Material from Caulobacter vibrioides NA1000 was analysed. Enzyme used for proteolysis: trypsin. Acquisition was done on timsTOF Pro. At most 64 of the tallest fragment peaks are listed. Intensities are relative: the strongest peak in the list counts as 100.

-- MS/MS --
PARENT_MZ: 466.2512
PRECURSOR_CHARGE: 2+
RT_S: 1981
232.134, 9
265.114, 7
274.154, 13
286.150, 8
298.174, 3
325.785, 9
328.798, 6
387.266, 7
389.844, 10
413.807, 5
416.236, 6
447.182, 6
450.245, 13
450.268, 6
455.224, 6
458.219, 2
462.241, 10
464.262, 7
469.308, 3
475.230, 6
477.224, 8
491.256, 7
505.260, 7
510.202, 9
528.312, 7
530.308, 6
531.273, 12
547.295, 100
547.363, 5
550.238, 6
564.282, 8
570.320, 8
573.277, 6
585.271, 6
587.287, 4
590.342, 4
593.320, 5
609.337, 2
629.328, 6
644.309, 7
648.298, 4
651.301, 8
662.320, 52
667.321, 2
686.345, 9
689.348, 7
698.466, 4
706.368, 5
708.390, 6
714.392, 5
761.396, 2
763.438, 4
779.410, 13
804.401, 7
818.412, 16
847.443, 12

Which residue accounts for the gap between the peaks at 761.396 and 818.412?
Taking the difference yields 57.016, in agreement with glycine (G), residue mass 57.021.

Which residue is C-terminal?
R (arginine).

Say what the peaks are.
y5++ = 274.154, y3-NH3+ = 286.150, y4+ = 450.245, y5+ = 547.295, b6+ = 629.328, y6-H2O+ = 644.309, y6+ = 662.320, y7+ = 761.396, y8+ = 818.412

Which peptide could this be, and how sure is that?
{"LGVDPFAGR": 0.99}

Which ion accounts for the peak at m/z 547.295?
What appears at m/z 547.295 is y5+, namely the last 5 residues (PFAGR), charge 1+.

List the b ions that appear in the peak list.
b6.

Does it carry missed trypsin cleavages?
No missed cleavages.